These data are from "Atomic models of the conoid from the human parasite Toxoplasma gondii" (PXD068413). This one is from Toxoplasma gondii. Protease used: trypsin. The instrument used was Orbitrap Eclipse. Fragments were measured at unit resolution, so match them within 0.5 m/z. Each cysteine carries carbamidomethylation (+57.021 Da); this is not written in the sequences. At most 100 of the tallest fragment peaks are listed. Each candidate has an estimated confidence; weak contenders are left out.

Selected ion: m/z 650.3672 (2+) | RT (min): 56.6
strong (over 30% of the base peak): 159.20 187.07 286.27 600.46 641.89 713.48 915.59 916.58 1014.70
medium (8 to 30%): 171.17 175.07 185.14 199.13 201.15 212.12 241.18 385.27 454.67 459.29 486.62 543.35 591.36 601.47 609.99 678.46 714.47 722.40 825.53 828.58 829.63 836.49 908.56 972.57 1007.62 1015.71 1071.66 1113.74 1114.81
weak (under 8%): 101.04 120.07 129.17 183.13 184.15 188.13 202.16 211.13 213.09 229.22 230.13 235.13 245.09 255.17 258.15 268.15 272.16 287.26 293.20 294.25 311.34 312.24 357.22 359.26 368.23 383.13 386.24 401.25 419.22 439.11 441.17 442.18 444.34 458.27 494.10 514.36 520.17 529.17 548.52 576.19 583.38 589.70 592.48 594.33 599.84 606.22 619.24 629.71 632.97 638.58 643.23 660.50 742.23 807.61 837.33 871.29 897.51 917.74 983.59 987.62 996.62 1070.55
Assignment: SVVVSDLGGTPLR, probability 99%
Molecular formula: C56H98N16O19
Share of listed intensity explained: 53%
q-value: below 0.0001
Measured neutral mass: 1298.720 Da
Residues the ladder does not order: S1-V2, G9-L12
Identified fragments: a2 = 159.20; y1 = 175.07; b2 = 187.07; b3 = 286.27; y3 or b4 = 385.27; a5 = 444.34; y5 = 543.35; y6-17 = 583.38; y6 = 600.46; y6+i = 601.47; y7 = 713.48; y7+i = 714.47; y8 = 828.58; y8+i = 829.63; y9 = 915.59; y9+i = 916.58; y10-18 = 996.62; y10 = 1014.70; y10+i = 1015.71; y11 = 1113.74; y11+i = 1114.81